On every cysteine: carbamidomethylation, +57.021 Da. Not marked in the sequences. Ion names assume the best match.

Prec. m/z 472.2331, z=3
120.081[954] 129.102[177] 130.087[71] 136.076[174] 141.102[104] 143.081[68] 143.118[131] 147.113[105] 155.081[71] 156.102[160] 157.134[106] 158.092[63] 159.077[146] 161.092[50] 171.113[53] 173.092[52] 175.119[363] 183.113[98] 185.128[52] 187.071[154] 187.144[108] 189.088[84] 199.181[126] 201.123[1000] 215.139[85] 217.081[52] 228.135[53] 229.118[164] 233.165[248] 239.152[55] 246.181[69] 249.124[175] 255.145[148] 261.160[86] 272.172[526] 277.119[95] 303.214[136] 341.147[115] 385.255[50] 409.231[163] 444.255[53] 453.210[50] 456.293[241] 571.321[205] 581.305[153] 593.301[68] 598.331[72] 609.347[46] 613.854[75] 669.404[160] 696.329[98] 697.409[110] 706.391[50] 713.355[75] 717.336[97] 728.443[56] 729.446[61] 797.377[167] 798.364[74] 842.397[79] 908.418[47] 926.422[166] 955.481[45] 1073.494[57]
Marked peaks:
y_1: 147.113
y_2: 303.214
y_4: 581.305
y_5: 696.329
y_6: 797.377
y_7: 926.422
y_8: 1073.494
b_2: 229.118
y_1-H2O: 129.102
y_1-NH3: 130.087
y_7-H2O: 908.418
a_2: 201.123
F immonium: 120.081
Y immonium: 136.076
Putative peptide: DIIFETDYDRK
Confidence in the match: very high, 99%
Close rivals: nothing close
Monoisotopic mass: 1413.6776 Da
Mass error: -0.1 ppm
Matched intensity: 39%
Cleavages seen: 8 of 10
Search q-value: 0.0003
Order taken from the database: D1-I2, Y8-D9

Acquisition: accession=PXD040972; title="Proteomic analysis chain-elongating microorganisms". Experimental condition: organism: Clostridium kluyveri-dominated enrichment culture; material: cell pellet; medium: mineral medium. For digestion, trypsin was used. Acquisition: HCD on Q Exactive.